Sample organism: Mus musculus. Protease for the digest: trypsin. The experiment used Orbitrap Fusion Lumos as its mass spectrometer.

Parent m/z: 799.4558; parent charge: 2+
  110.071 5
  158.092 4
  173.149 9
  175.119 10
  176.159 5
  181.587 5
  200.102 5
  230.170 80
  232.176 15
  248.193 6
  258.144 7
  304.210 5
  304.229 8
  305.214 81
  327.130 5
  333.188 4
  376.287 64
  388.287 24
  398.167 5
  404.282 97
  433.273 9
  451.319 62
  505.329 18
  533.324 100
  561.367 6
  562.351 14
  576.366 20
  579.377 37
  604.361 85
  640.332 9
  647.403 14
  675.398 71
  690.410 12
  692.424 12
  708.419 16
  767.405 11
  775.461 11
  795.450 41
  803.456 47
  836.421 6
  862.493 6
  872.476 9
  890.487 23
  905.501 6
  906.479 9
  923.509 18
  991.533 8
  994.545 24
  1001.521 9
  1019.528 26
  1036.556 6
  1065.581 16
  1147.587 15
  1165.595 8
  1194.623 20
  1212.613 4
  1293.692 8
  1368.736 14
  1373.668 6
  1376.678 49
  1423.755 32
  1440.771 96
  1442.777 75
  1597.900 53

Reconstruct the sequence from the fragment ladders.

Precursor m/z 799.4558 at 2+ works out to 1596.897 Da neutral mass.

The y ions, taken from the C-terminus, build up from water plus a proton (19.018):
y1 451.319: +432.301 = K(+304.21)
y2 579.377: +128.058 = Q
y3 708.419: +129.042 = E
y4 795.450: +87.031 = S
y5 923.509: +128.059 = Q
y6 994.545: +71.036 = A
y7 1065.581: +71.036 = A
y8 1194.623: +129.042 = E
From the last y ion to the intact peptide (MH+): 403.28 = V with the terminal +304.21

The b-ion series, read from the N-terminus, with a start of 1.007 (one proton):
b1 404.282: +403.275 = V with the terminal +304.21
b2 533.324: +129.042 = E
b3 604.361: +71.037 = A
b4 675.398: +71.037 = A
b5 803.456: +128.058 = Q
b6 890.487: +87.031 = S
b7 1019.528: +129.041 = E
b8 1147.587: +128.059 = Q
Last b ion to whole peptide (MH+, less water): 432.31 = K(+304.21)

The peptide comes out as [+304.2071]-VEAAQSEQK[+304.2071], calculated mass 1596.897 Da.

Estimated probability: 0.99
Assigned peaks: 451.319 (y1+) | 579.377 (y2+) | 708.419 (y3+) | 795.450 (y4+) | 923.509 (y5+) | 994.545 (y6+) | 1065.581 (y7+) | 1194.623 (y8+) | 404.282 (b1+) | 533.324 (b2+) | 604.361 (b3+) | 675.398 (b4+) | 803.456 (b5+) | 890.487 (b6+) | 1019.528 (b7+) | 1147.587 (b8+) | 561.367 (y2-H2O+) | 562.351 (y2-NH3+) | 690.410 (y3-H2O+) | 905.501 (y5-H2O+) | 906.479 (y5-NH3+) | 872.476 (b6-H2O+) | 1001.521 (b7-H2O+) | 376.287 (a1+) | 505.329 (a2+) | 576.366 (a3+) | 647.403 (a4+) | 775.461 (a5+) | 862.493 (a6+) | 991.533 (a7+) | 1597.900 (prec+) | 200.102 (internal AQ) | 305.214 (cleaved tag)